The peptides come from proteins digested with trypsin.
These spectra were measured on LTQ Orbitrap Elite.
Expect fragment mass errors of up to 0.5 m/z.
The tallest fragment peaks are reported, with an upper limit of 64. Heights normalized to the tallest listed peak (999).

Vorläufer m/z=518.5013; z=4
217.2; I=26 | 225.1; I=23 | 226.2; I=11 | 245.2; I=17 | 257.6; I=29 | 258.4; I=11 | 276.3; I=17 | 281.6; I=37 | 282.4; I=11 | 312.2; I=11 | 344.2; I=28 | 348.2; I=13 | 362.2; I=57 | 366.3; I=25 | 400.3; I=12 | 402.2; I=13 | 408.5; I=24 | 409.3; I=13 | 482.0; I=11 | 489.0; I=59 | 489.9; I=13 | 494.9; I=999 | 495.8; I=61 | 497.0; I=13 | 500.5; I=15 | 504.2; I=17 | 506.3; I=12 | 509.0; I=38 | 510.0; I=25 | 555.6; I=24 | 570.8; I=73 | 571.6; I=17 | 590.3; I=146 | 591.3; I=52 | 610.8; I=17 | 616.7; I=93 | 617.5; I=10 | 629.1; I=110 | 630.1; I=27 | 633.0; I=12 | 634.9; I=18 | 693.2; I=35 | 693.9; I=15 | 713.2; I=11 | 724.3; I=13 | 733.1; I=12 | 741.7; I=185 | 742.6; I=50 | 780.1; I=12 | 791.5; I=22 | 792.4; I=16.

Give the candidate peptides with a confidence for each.
1. SHHPMPQFNRPEVAMHR - 0.99

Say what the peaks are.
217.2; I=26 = n/a | 225.1; I=23 = b2 | 226.2; I=11 = n/a | 245.2; I=17 = n/a | 257.6; I=29 = y4^2 | 258.4; I=11 = n/a | 276.3; I=17 = n/a | 281.6; I=37 = n/a | 282.4; I=11 = n/a | 312.2; I=11 = n/a | 344.2; I=28 = n/a | 348.2; I=13 = n/a | 362.2; I=57 = b3 | 366.3; I=25 = n/a | 400.3; I=12 = n/a | 402.2; I=13 = n/a | 408.5; I=24 = n/a | 409.3; I=13 = n/a | 482.0; I=11 = n/a | 489.0; I=59 = n/a | 489.9; I=13 = n/a | 494.9; I=999 = y12^3 | 495.8; I=61 = n/a | 497.0; I=13 = n/a | 500.5; I=15 = n/a | 504.2; I=17 = n/a | 506.3; I=12 = n/a | 509.0; I=38 = n/a | 510.0; I=25 = n/a | 555.6; I=24 = y9^2 | 570.8; I=73 = n/a | 571.6; I=17 = n/a | 590.3; I=146 = b5 | 591.3; I=52 = b5 iso1 | 610.8; I=17 = n/a | 616.7; I=93 = y15^3 or b10^2 | 617.5; I=10 = n/a | 629.1; I=110 = y10^2 | 630.1; I=27 = n/a | 633.0; I=12 = n/a | 634.9; I=18 = n/a | 693.2; I=35 = y11^2 | 693.9; I=15 = n/a | 713.2; I=11 = n/a | 724.3; I=13 = n/a | 733.1; I=12 = n/a | 741.7; I=185 = y12^2 | 742.6; I=50 = n/a | 780.1; I=12 = n/a | 791.5; I=22 = n/a | 792.4; I=16 = n/a.